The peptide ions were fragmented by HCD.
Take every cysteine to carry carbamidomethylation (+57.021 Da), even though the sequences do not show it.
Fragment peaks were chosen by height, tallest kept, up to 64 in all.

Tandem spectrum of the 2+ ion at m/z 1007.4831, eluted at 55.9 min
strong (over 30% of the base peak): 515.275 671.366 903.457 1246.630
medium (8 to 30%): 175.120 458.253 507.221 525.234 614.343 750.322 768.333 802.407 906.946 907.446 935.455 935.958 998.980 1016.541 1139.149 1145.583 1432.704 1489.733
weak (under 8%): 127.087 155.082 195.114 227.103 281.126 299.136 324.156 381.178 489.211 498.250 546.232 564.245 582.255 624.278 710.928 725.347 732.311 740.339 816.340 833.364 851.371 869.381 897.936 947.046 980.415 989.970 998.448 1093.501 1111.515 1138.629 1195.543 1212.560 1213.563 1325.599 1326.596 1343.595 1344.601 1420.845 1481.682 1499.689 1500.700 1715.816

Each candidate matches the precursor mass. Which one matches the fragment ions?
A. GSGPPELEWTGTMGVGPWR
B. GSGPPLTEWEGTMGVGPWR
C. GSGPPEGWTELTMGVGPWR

Pick C, GSGPPEGWTELTMGVGPWR.

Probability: 0.99
Assignments: y4 515.275; y8 903.457; y6 671.366; y11 1246.630; y16^2+ isotope 907.446; y7 802.407; y9 1016.541; y16^2+ 906.946; y13 1489.733; y10 1145.583; y17^2+ isotope 935.958; y3 458.253; b8-18 750.322; b6-18 507.221; b6 525.234; b8 768.333; y5 614.343; y12 1432.704; y1 175.120; y17^2+ 935.455; y15 1715.816; b7-18 564.245; int. GPPE 381.178; b4 299.136; b15 isotope 1500.700; int. PPE 324.156; b11-18 1093.501; b15-18 1481.682; b15 1499.689; b11 1111.515; int. GP 155.082; b9-18 851.371; b13-18 isotope 1326.596; y4-17 498.250; b13-18 1325.599; b9 869.381; int. PE 227.103; int. PP 195.114; b7 582.255; int. GP-28 127.087; b4-18 281.126; b10-18 980.415; y16-18^2+ 897.936; b12 isotope 1213.563; b13 isotope 1344.601; a8 740.339; b12 1212.560; b13 1343.595